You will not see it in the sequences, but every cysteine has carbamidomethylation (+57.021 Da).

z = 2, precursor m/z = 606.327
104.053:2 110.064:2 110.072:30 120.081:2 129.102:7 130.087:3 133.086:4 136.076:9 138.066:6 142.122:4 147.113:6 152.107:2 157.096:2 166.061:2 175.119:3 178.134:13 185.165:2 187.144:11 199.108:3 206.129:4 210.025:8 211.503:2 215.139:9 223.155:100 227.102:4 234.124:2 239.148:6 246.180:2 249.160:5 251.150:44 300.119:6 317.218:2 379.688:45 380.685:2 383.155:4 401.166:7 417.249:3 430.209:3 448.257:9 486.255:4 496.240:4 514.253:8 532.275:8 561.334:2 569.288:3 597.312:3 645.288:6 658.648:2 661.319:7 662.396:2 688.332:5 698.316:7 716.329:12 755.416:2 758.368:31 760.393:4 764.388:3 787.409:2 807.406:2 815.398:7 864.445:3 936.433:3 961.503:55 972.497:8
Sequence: HIPSDTIMAVK
P(correct): 99%
Mods: none
Chemical formula: C53H90N14O16S
Calculated monoisotopic mass: 1210.6380 Da
Matched intensity: 56%
Observed mass: 1210.639 Da
Fragment assignments: 147.113 (y1); 246.180 (y2); 317.218 (y3); 448.257 (y4); 561.334 (y5); 662.396 (y6); 864.445 (y8); 961.503 (y9); 251.150 (b2); 764.388 (b7); 129.102 (y1-H2O); 130.087 (y1-NH3); 760.393 (y7-NH3); 223.155 (a2); 597.312 (precursor-H2O++); 187.144 (TI-CO internal); 215.139 (TI internal); 300.119 (PSD internal); 401.166 (PSDT internal); 514.253 (PSDTI internal); 645.288 (PSDTIM internal); 104.053 (immonium M); 110.072 (immonium H)

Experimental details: The sample was digested using trypsin. Fragmentation was carried out by HCD, with Q Exactive as the instrument.